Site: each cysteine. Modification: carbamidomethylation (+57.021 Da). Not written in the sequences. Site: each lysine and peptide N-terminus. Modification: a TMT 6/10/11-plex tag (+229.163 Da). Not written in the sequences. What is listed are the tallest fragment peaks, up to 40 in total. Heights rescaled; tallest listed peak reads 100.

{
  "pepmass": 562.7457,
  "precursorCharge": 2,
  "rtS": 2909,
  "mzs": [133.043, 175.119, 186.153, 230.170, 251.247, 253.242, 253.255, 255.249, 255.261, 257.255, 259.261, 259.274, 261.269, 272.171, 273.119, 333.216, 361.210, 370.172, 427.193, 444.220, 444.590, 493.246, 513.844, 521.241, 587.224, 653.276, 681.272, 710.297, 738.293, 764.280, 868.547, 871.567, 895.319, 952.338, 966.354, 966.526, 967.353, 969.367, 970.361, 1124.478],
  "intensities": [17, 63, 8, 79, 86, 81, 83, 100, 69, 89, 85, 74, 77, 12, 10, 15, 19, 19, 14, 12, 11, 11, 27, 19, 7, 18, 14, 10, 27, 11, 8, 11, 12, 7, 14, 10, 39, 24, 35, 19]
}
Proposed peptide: MCCGPDR
Match confidence: confident
Mods: only the fixed ones; Precursor mass error: -0.6 ppm; Matched intensity: 28%; Bonds covered: 5 of 6; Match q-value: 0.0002; Source protein: Phospholipid scramblase (MGAL_10B061558, A0A8B6GFD8); Species: Mytilus galloprovincialis; Observed mass: 1123.477 Da
Interpreted peaks: 230.170 = intact tag; 175.119 = y1; 738.293 = b4; 370.172 = y3-NH3; 1124.478 = parent; 361.210 = b1; 521.241 = b2; 653.276 = a3; 133.043 = C(cam) immonium; 333.216 = a1; 681.272 = b3; 427.193 = y4-NH3; 444.220 = y4; 764.280 = y6; 493.246 = a2; 273.119 = y2-NH3; 710.297 = a4; 587.224 = y5-NH3

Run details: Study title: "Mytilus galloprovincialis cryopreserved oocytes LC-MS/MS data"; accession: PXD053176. Source species: Mytilus galloprovincialis. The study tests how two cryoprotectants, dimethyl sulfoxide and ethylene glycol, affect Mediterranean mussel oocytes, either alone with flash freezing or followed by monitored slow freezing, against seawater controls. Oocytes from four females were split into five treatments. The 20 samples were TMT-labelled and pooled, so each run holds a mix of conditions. The sample: material: oocytes; multiplexed conditions: seawater control, DMSO 1.5 M, ethylene glycol 1.5 M, each cryoprotectant with flash freezing or monitored slow freezing; fraction: 3. Digestion protease: trypsin. Note that the instrument was LTQ Orbitrap Elite.